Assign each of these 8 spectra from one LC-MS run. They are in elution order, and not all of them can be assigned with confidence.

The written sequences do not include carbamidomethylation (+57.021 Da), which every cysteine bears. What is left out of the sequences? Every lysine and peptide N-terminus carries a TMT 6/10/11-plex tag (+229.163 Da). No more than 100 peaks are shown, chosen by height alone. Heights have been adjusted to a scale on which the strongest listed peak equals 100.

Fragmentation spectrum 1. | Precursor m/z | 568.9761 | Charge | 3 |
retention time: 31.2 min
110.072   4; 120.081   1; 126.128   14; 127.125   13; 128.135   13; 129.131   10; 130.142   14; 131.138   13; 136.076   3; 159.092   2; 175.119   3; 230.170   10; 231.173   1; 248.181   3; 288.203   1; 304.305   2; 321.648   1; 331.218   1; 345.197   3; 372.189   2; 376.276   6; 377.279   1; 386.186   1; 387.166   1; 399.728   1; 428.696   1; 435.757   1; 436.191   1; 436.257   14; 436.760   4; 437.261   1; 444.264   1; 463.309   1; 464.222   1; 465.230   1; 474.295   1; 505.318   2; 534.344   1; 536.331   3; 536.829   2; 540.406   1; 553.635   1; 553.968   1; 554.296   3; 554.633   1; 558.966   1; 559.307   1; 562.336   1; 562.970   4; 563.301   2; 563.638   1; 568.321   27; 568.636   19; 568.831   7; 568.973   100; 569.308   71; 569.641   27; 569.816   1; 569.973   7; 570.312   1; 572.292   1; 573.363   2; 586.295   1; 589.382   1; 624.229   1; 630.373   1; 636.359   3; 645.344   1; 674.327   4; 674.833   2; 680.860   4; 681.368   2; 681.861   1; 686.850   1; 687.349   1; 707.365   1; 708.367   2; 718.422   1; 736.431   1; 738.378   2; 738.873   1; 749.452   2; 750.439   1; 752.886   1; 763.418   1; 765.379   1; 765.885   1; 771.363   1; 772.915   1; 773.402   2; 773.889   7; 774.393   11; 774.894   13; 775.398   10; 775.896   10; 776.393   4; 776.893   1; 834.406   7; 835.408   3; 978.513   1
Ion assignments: nothing assigned
Putative peptide: unassigned
Precursor neutral mass: 1703.906 Da

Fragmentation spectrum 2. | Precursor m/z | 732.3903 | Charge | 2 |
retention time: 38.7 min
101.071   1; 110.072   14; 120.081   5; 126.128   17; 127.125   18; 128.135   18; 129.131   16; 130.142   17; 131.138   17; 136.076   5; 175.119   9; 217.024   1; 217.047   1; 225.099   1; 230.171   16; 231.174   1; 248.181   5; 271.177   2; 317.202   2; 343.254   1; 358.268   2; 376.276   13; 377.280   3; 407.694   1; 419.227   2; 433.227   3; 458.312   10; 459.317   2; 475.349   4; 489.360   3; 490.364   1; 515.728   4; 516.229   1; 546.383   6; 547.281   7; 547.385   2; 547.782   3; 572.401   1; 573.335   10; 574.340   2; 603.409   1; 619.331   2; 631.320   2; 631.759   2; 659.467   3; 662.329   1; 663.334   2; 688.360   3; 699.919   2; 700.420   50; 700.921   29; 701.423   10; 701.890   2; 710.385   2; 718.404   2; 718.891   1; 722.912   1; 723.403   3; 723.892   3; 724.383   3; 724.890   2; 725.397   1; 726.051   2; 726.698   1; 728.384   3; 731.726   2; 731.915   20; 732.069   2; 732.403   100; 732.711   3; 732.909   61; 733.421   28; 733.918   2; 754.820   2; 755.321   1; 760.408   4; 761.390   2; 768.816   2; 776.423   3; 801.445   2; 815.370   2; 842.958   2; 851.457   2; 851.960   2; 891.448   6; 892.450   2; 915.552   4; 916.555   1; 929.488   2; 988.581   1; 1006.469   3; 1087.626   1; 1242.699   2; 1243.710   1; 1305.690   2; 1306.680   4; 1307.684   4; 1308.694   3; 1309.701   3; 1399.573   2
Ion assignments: y1 +R = 175.119, y4 +GLL = 458.312, y5 +D = 573.335, y6 +N(deam) = 688.360, y7 +I = 801.445, b1 +S = 317.202, b4 +MTN = 663.334, b5 +I = 776.423, b6 +N(deam) = 891.448, b7 +D = 1006.469, y2-NH3 = 271.177, intact tag = 230.171, reporter = 126.128, reporter = 127.125, reporter = 128.135, reporter = 129.131, reporter = 130.142, reporter = 131.138, intact tag 13C = 231.174, y4 13C = 459.317, y5 13C = 574.340, b6 13C = 892.450
Putative peptide: SMTNIN(deam)DGLLR
P(correct): 0.99
Chemical formula: C58[13C]4H107N16[15N]O21S | Precursor error: +0.5 ppm | Share of listed intensity explained: 27% | Precursor neutral mass: 1462.766 Da

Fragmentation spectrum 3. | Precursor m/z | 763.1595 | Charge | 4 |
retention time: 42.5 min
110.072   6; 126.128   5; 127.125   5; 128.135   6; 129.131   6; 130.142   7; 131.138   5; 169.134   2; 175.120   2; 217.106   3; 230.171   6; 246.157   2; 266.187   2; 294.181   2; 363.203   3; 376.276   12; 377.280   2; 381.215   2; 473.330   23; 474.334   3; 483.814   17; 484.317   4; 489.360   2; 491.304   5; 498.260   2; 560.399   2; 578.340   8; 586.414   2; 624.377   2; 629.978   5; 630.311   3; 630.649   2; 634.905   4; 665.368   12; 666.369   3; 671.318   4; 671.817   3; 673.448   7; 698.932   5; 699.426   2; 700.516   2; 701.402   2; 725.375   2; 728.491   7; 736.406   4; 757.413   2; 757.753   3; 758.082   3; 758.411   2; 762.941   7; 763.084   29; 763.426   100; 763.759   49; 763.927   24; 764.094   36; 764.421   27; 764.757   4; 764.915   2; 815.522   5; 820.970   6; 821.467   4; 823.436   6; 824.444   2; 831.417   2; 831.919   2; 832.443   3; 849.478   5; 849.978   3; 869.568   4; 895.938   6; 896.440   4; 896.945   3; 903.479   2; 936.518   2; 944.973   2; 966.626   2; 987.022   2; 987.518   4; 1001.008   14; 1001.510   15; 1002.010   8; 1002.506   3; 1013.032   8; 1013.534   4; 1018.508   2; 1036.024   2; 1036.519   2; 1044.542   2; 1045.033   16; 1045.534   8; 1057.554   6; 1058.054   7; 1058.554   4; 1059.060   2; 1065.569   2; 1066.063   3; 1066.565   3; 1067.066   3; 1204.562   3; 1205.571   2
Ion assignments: y1 +K = 376.276, y2 +D = 491.304, y2++ = 246.157, y3 +S = 578.340, y4 +S = 665.368, y5 +A = 736.406, y6 +S = 823.436, y7 +L = 936.518, b8++ = 498.260, b12++ = 725.375, b14++ +PD = 831.417, b15++ +E = 895.938, b16+++ +P = 629.978, b17++ +I = 1001.008, b18++ +I = 1057.554, imm. H = 110.072, intact tag = 230.171, reporter = 126.128, reporter = 127.125, reporter = 128.135, reporter = 129.131, reporter = 130.142, reporter = 131.138, y1 13C = 377.280, b16+++ 13C = 630.311, b16+++ 13C2 = 630.649, y4 13C = 666.369, y6 13C = 824.444, b14++ 13C = 831.919, b15++ 13C = 896.440, b15++ 13C2 = 896.945, b17++ 13C = 1001.510, b17++ 13C2 = 1002.010, b17++ 13C3 = 1002.506, b18++ 13C = 1058.054, b18++ 13C2 = 1058.554, b18++ 13C3 = 1059.060
Putative peptide: GHAGSINEVAFHPDEPIILSASSDK
P(correct): 0.99
Chemical formula: C129[13C]8H215N33[15N]2O43 | Precursor error: +5.5 ppm | Share of listed intensity explained: 28% | Precursor neutral mass: 3048.609 Da

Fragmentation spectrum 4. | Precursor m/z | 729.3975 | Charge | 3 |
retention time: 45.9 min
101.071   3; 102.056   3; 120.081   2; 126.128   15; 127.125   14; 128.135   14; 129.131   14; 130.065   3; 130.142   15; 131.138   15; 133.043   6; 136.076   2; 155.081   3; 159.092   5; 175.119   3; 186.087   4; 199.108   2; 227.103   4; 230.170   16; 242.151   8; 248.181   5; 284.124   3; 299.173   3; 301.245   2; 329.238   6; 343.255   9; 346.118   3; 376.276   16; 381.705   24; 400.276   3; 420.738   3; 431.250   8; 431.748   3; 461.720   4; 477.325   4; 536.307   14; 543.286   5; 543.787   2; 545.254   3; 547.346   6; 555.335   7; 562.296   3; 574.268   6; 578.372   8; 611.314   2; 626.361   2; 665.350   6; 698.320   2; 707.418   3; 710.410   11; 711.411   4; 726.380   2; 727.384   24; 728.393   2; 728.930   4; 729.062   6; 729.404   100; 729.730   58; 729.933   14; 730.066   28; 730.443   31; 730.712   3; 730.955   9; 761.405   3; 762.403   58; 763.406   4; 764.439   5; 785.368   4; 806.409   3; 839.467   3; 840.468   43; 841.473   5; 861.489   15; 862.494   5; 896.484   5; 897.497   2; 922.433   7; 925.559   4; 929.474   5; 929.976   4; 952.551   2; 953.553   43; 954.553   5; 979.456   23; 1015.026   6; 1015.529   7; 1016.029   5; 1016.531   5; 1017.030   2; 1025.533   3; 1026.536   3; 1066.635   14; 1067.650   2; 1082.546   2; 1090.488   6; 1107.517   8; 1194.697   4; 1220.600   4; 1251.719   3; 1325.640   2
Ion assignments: nothing assigned
Putative peptide: no reliable match
Precursor neutral mass: 2185.171 Da

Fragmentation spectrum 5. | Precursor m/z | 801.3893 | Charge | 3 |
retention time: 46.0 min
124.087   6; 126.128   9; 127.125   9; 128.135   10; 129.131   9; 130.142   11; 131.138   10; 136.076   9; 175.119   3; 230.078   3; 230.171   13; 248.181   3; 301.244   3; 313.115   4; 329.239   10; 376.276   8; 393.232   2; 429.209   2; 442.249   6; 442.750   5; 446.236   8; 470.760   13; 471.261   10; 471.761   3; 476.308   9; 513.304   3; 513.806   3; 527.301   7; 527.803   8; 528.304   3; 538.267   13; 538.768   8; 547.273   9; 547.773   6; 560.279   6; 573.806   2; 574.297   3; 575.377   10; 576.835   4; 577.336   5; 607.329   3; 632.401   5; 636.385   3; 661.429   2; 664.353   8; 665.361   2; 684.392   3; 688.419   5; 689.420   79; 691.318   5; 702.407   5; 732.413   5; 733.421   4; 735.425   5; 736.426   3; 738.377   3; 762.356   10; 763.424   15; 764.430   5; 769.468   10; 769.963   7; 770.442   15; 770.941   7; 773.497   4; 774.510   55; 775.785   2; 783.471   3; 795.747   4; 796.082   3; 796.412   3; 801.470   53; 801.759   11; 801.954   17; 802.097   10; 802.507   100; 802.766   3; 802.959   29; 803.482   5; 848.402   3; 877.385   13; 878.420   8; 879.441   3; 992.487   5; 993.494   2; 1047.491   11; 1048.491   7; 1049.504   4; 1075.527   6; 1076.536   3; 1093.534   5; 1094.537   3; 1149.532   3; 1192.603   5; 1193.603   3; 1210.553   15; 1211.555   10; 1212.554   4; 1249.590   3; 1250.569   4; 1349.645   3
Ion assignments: y1 +R = 175.119, y4 +PSS = 446.236, y5 +N = 560.279, y6 +M = 691.318, y7 +A = 762.356, y8 +D = 877.385, y10 +GI = 1047.491, y11 +Y = 1210.553, b3 +ETF = 607.329, b4 +G = 664.353, b5 +V = 763.424, b7 +NN(deam) = 992.487, b8 +T = 1093.534, b9 +V = 1192.603, y4-NH3 = 429.209, b2-H2O = 442.249, b8-H2O = 1075.527, a5 = 735.425, imm. Y = 136.076, intact tag = 230.171, reporter = 126.128, reporter = 127.125, reporter = 128.135, reporter = 129.131, reporter = 130.142, reporter = 131.138, b4 13C = 665.361, a5 13C = 736.426, b5 13C = 764.430, b7 13C = 993.494, y10 13C = 1048.491, y10 13C2 = 1049.504, b8-H2O 13C = 1076.536, b8 13C = 1094.537, b9 13C = 1193.603, y11 13C = 1211.555, y11 13C2 = 1212.554
Putative peptide: ETFGVNN(deam)TVYGIDAMNPSSR
P(correct): 0.60
Runners-up: ETFGVN(deam)NTVYGIDAMNPSSR [0.35]
Same sequence; the site is what is uncertain.
Precursor neutral mass: 2401.146 Da

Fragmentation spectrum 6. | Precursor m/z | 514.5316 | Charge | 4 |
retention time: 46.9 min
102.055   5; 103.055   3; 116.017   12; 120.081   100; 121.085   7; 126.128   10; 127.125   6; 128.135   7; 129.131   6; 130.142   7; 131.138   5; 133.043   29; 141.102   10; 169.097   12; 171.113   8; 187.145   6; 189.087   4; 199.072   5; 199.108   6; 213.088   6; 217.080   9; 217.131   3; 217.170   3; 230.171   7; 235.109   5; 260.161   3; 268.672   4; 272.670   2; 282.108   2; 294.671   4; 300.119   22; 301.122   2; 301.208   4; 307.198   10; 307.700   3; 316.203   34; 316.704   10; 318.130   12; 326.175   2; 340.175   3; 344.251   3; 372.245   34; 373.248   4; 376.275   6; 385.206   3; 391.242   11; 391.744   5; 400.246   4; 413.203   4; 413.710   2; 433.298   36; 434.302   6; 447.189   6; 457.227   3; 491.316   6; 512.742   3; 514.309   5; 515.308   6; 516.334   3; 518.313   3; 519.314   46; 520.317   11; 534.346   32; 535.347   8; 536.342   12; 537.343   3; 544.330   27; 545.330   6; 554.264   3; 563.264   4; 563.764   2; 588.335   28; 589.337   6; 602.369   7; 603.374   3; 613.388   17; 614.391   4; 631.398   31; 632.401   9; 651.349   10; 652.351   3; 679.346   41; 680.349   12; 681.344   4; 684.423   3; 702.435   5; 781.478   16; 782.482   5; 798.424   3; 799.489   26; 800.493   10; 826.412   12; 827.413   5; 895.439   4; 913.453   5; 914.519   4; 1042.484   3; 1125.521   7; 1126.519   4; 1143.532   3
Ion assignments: y1 +K = 376.275, y2 +G = 433.298, y3 +T = 534.346, y4 +P = 631.398, y4++ = 316.203, y5 +A = 702.435, y6 +P = 799.489, y6++ = 400.246, b1 +A = 301.208, b2 +A = 372.245, b3 +F = 519.314, b4 +C = 679.346, b5 +F = 826.412, b6 +S = 913.453, b7 +E = 1042.484, b8 +T = 1143.532, y3-H2O = 516.334, y4-H2O = 613.388, y4-H2O++ = 307.198, y5-H2O = 684.423, y6-H2O = 781.478, y6-H2O++ = 391.242, b6-H2O = 895.439, b8-H2O = 1125.521, a2 = 344.251, a3 = 491.316, a4 = 651.349, a5 = 798.424, int(PA-CO) = 141.102, int(PA) = 169.097, int(PT-CO) = 171.113, int(SE-CO) = 189.087, int(SE-H2O) = 199.072, int(PT) = 199.108, int(SE) = 217.080, int(FS) = 235.109, int(SET-H2O) = 300.119, int(SET) = 318.130, imm. E = 102.055, imm. F = 120.081, imm. C(cam) = 133.043, intact tag = 230.171, reporter = 126.128, reporter = 127.125, reporter = 128.135, reporter = 129.131, reporter = 130.142, reporter = 131.138, imm. F 13C = 121.085, int(SET-H2O) 13C = 301.122, y4-H2O++ 13C = 307.700, y4++ 13C = 316.704, b2 13C = 373.248, y6-H2O++ 13C = 391.744, y2 13C = 434.302, b3 13C = 520.317, y3 13C = 535.347, y4-H2O 13C = 614.391, y4 13C = 632.401, a4 13C = 652.351, b4 13C = 680.349, y6-H2O 13C = 782.482, y6 13C = 800.493, b5 13C = 827.413, b8-H2O 13C = 1126.519
Putative peptide: AAFCFSETIPAPTGK
P(correct): 0.99
Chemical formula: C88[13C]8H149N19[15N]2O26S | Precursor error: +2.9 ppm | Share of listed intensity explained: 80% | Precursor neutral mass: 2054.097 Da

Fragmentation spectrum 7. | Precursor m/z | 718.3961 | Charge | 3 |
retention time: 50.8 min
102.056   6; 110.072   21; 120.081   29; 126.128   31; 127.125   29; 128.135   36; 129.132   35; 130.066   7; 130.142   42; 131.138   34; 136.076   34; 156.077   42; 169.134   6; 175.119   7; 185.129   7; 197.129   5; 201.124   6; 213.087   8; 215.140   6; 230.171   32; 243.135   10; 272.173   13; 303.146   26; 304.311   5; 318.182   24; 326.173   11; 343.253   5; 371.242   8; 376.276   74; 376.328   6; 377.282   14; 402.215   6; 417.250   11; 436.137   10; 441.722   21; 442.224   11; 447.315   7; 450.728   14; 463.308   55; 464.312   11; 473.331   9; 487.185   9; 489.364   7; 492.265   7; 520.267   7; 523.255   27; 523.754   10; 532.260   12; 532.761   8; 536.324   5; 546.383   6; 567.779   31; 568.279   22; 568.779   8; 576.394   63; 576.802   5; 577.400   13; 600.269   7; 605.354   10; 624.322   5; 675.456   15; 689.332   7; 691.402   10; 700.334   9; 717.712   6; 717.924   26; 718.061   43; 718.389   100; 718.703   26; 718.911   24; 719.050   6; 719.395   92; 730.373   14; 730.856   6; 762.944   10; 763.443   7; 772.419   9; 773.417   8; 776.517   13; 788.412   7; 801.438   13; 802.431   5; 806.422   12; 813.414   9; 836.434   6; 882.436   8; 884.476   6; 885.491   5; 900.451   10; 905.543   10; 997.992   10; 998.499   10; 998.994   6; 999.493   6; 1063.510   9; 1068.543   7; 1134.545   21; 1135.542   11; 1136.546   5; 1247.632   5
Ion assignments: y1 +K = 376.276, y2 +S = 463.308, y3 +L = 576.394, y4 +V = 675.456, y5 +T = 776.517, y6 +E = 905.543, b4 = 700.334, b5 +L = 813.414, b6 +S = 900.451, b6++ = 450.728, b7 +Y = 1063.510, b7++ = 532.260, b8 +A = 1134.545, b8++ = 567.779, b9 +L = 1247.632, b9++ = 624.322, y14-H2O++ = 884.476, b6-H2O = 882.436, b6-H2O++ = 441.722, b7-H2O++ = 523.255, b13-H2O++ = 836.434, precursor+++ = 718.061, int(AL) = 185.129, int(LS) = 201.124, int(LE-CO) = 215.140, int(LE) = 243.135, imm. E = 102.056, imm. H = 110.072, imm. Y = 136.076, intact tag = 230.171, reporter = 126.128, reporter = 127.125, reporter = 128.135, reporter = 129.132, reporter = 130.142, reporter = 131.138, y1 13C = 377.282, b6-H2O++ 13C = 442.224, y2 13C = 464.312, b7-H2O++ 13C = 523.754, b7++ 13C = 532.761, b8++ 13C = 568.279, b8++ 13C2 = 568.779, y3 13C = 577.400, precursor+++ 13C = 718.389, b8 13C = 1135.542, b8 13C2 = 1136.546
Putative peptide: HSMDLSYALETVLSK with an M+1 precursor
P(correct): 0.99
Chemical formula: C90[13C]8H160N20[15N]2O29S | Share of listed intensity explained: 61% | Precursor neutral mass: 2152.166 Da (M+1 peak)

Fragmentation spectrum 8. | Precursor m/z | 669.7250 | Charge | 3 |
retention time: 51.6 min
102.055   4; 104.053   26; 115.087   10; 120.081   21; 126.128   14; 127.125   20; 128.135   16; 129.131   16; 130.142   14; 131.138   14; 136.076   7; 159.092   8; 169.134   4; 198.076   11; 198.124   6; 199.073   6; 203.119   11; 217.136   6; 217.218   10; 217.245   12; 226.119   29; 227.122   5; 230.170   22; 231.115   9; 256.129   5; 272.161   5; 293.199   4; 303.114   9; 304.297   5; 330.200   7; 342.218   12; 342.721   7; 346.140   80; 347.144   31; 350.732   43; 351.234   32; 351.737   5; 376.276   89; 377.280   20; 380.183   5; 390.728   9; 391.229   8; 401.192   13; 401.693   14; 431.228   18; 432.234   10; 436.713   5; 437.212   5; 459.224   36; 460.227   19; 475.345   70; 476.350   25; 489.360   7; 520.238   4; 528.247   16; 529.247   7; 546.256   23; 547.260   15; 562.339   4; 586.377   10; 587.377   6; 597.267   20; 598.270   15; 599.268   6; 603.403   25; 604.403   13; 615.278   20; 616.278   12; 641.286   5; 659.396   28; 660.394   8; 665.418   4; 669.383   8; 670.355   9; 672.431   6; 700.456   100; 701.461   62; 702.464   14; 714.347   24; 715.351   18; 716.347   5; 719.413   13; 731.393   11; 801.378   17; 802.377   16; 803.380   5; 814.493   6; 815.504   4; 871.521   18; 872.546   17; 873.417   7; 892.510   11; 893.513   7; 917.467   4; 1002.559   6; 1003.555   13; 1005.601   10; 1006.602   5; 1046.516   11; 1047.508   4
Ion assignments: y1 +K = 376.276, y3 +GE = 562.339, y4 +P = 659.396, y4++ = 330.200, y7 +LTE = 1002.559, b4 = 672.431, b6 +YG = 892.510, b7 +L = 1005.601, imm. E = 102.055, imm. F = 120.081, imm. Y = 136.076, intact tag = 230.170, reporter = 126.128, reporter = 127.125, reporter = 128.135, reporter = 129.131, reporter = 130.142, reporter = 131.138, y1 13C = 377.280, y4 13C = 660.394, b6 13C = 893.513, b7 13C = 1006.602
Putative peptide: PVFVYGLLTEPGEK
P(correct): 0.99
Chemical formula: C90[13C]8H153N17[15N]2O25 | Precursor error: +1.9 ppm | Share of listed intensity explained: 22% | Precursor neutral mass: 2006.153 Da

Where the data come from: Sampled organism(s): Rattus norvegicus. Digestion enzyme: trypsin. Measured on Q Exactive HF (HCD).